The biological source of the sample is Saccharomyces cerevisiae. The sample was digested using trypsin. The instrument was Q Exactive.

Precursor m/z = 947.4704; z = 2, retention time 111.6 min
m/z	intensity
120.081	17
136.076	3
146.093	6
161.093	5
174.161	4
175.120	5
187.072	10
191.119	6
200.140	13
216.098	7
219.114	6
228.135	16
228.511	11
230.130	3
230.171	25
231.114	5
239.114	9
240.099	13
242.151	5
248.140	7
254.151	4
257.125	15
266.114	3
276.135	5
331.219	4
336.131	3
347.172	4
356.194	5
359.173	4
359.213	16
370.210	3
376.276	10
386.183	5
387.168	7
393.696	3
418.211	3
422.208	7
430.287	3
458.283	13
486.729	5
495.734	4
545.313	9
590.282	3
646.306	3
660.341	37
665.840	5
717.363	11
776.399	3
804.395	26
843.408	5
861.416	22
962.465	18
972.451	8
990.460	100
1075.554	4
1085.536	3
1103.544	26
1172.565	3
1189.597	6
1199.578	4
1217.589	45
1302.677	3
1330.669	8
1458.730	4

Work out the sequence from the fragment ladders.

A precursor at m/z 947.4704 with charge 2+ means a neutral mass of 1892.926 Da.

b series, read from the N-terminus, starting from a proton (1.007):
b1 359.213: +358.206 = E with the terminal +229.16
b2 458.283: +99.070 = V
b3 545.313: +87.030 = S
b4 660.341: +115.028 = D
b5 717.363: +57.022 = G
b6 804.395: +87.032 = S
b7 861.416: +57.021 = G
b8 990.460: +129.044 = E
b9 1103.544: +113.084 = L/I
b10 1217.589: +114.045 = N
b11 1330.669: +113.080 = L/I
b12 1458.730: +128.061 = Q
Subtract the last b ion from the whole peptide (MH+, less water): 417.19 = an unresolved gap

The steps fix [TMT6plex]-EVSDGSGELNLQ[417.19 Da], where a mass stands for residues that they leave open. Each L may be isoleucine.

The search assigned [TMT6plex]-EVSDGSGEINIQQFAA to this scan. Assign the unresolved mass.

417.19: QFAA, 417.201 by calculation
Its calculated mass is 1892.932 Da, and the precursor gives 1892.926.

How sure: confident
Assigned peaks:
120.081,Imm-F
161.093,y2
187.072,internal GE
191.119,internal FA-CO
200.140,internal IN-CO
219.114,internal FA
228.135,internal IN
230.171,whole tag
242.151,internal IQ
248.140,internal QF-CO
257.125,internal QQ
276.135,internal QF
331.219,a1
347.172,internal QFA
356.194,internal NIQ
359.213,b1
370.210,internal IQQ
418.211,y4-H2O
430.287,a2
458.283,b2
545.313,b3
660.341,b4
717.363,b5
776.399,a6
804.395,b6
843.408,b7-H2O
861.416,b7
962.465,a8
972.451,b8-H2O
990.460,b8
1075.554,a9
1085.536,b9-H2O
1103.544,b9
1189.597,a10
1199.578,b10-H2O
1217.589,b10
1302.677,a11
1330.669,b11
1458.730,b12